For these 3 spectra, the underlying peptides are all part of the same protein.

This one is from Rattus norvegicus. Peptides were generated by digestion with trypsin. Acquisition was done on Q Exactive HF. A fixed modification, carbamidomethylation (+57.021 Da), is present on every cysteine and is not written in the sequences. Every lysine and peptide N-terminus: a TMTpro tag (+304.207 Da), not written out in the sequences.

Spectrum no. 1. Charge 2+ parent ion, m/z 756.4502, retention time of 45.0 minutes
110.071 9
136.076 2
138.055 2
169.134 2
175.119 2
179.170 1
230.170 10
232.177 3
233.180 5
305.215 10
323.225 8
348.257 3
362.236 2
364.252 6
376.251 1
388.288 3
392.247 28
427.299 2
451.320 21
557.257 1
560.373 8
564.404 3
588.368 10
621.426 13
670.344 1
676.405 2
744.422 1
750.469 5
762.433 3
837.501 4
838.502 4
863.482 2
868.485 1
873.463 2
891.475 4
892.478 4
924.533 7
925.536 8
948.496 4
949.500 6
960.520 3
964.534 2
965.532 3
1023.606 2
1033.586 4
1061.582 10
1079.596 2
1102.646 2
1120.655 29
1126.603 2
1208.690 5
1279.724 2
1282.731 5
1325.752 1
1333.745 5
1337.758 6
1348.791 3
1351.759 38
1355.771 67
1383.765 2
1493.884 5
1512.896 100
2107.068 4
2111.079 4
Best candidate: SPVSSEGIK 99%
Matched peaks:
110.071 9 unknown
136.076 2 unknown
138.055 2 unknown
169.134 2 unknown
175.119 2 unknown
179.170 1 unknown
230.170 10 unknown
232.177 3 unknown
233.180 5 unknown
305.215 10 cleaved tag
323.225 8 unknown
348.257 3 unknown
362.236 2 unknown
364.252 6 a1
376.251 1 unknown
388.288 3 unknown
392.247 28 b1
427.299 2 unknown
451.320 21 y1
557.257 1 PVSSEG internal
560.373 8 a3
564.404 3 y2
588.368 10 b3
621.426 13 y3
670.344 1 unknown
676.405 2 unknown
744.422 1 b5-H2O
750.469 5 y4
762.433 3 b5
837.501 4 y5
838.502 4 y5 13C
863.482 2 a6
868.485 1 unknown
873.463 2 b6-H2O
891.475 4 b6
892.478 4 b6 13C
924.533 7 y6
925.536 8 y6 13C
948.496 4 b7
949.500 6 unknown
960.520 3 unknown
964.534 2 unknown
965.532 3 unknown
1023.606 2 y7
1033.586 4 a8
1061.582 10 b8
1079.596 2 unknown
1102.646 2 y8-H2O
1120.655 29 y8
1126.603 2 unknown
1208.690 5 unknown
1279.724 2 unknown
1282.731 5 unknown
1325.752 1 unknown
1333.745 5 unknown
1337.758 6 unknown
1348.791 3 unknown
1351.759 38 unknown
1355.771 67 unknown
1383.765 2 unknown
1493.884 5 unknown
1512.896 100 unknown
2107.068 4 unknown
2111.079 4 unknown

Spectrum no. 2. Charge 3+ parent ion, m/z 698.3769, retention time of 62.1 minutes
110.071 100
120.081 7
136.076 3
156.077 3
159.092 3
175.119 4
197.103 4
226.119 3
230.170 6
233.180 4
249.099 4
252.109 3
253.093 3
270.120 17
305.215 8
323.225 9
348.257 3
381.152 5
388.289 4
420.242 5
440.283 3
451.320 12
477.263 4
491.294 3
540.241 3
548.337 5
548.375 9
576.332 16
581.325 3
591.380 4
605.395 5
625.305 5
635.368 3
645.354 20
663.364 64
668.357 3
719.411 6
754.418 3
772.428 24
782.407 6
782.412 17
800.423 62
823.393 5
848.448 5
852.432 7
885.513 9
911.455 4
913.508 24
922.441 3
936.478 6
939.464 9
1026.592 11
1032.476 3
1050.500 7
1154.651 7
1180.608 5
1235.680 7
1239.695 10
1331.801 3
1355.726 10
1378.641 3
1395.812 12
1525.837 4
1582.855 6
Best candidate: DGVSHLIQSGGLGGLQHN 99%
Matched peaks:
110.071 100 H immonium
120.081 7 unknown
136.076 3 unknown
156.077 3 unknown
159.092 3 unknown
175.119 4 unknown
197.103 4 unknown
226.119 3 unknown
230.170 6 unknown
233.180 4 unknown
249.099 4 unknown
252.109 3 y2-H2O
253.093 3 y2-NH3
270.120 17 y2
305.215 8 cleaved tag
323.225 9 unknown
348.257 3 unknown
381.152 5 y3-NH3
388.289 4 unknown
420.242 5 b1
440.283 3 unknown
451.320 12 unknown
477.263 4 b2
491.294 3 unknown
540.241 3 unknown
548.337 5 a3
548.375 9 unknown
576.332 16 b3
581.325 3 unknown
591.380 4 unknown
605.395 5 unknown
625.305 5 y6
635.368 3 a4
645.354 20 b4-H2O
663.364 64 b4
668.357 3 unknown
719.411 6 unknown
754.418 3 b13-H2O++
772.428 24 a5
782.407 6 unknown
782.412 17 b5-H2O
800.423 62 b5
823.393 5 unknown
848.448 5 unknown
852.432 7 y9
885.513 9 a6
911.455 4 unknown
913.508 24 b6
922.441 3 y10-NH3
936.478 6 unknown
939.464 9 y10
1026.592 11 b7
1032.476 3 unknown
1050.500 7 y11-NH3
1154.651 7 b8
1180.608 5 y12
1235.680 7 unknown
1239.695 10 unknown
1331.801 3 unknown
1355.726 10 b11
1378.641 3 unknown
1395.812 12 unknown
1525.837 4 b13
1582.855 6 b14

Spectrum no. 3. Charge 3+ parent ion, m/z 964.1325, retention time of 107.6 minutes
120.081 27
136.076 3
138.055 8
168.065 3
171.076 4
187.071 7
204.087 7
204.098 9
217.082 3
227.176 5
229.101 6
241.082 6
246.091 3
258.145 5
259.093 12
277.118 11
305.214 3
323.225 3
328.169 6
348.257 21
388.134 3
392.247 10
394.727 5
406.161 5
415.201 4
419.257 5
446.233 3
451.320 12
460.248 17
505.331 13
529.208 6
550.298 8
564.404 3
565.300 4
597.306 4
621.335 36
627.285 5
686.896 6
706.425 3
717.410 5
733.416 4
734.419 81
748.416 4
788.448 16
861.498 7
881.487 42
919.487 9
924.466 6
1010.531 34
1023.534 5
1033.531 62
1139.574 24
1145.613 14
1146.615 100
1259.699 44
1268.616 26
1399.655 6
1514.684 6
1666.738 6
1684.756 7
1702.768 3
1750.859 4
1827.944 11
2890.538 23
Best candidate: NMALFEEEMDTSPMVSSLLSGLAN 99%
Matched peaks:
120.081 27 F immonium
136.076 3 unknown
138.055 8 unknown
168.065 3 unknown
171.076 4 unknown
187.071 7 y2-NH3
204.087 7 unknown
204.098 9 y2
217.082 3 unknown
227.176 5 unknown
229.101 6 unknown
241.082 6 unknown
246.091 3 unknown
258.145 5 LSG internal
259.093 12 unknown
277.118 11 unknown
305.214 3 cleaved tag
323.225 3 unknown
328.169 6 PMV internal
348.257 21 unknown
388.134 3 EEE internal
392.247 10 unknown
394.727 5 unknown
406.161 5 FEE internal
415.201 4 SPMV internal
419.257 5 b1
446.233 3 unknown
451.320 12 unknown
460.248 17 unknown
505.331 13 unknown
529.208 6 unknown
550.298 8 b2
564.404 3 unknown
565.300 4 unknown
597.306 4 unknown
621.335 36 b3
627.285 5 unknown
686.896 6 unknown
706.425 3 a4
717.410 5 unknown
733.416 4 unknown
734.419 81 b4
748.416 4 unknown
788.448 16 unknown
861.498 7 unknown
881.487 42 b5
919.487 9 unknown
924.466 6 unknown
1010.531 34 b6
1023.534 5 unknown
1033.531 62 unknown
1139.574 24 b7
1145.613 14 unknown
1146.615 100 unknown
1259.699 44 unknown
1268.616 26 b8
1399.655 6 b9
1514.684 6 b10
1666.738 6 unknown
1684.756 7 b12-H2O
1702.768 3 b12
1750.859 4 unknown
1827.944 11 unknown
2890.538 23 unknown

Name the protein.
Solute carrier family 12 member 5 (Slc12a5, Q63633).

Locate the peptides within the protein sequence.
NMALFEEEMDTSPMVSSLLSGLAN (67-90), DGVSHLIQSGGLGGLQHN (775-792), SPVSSEGIK (1045-1053).

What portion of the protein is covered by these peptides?
51/1139 residues (4%).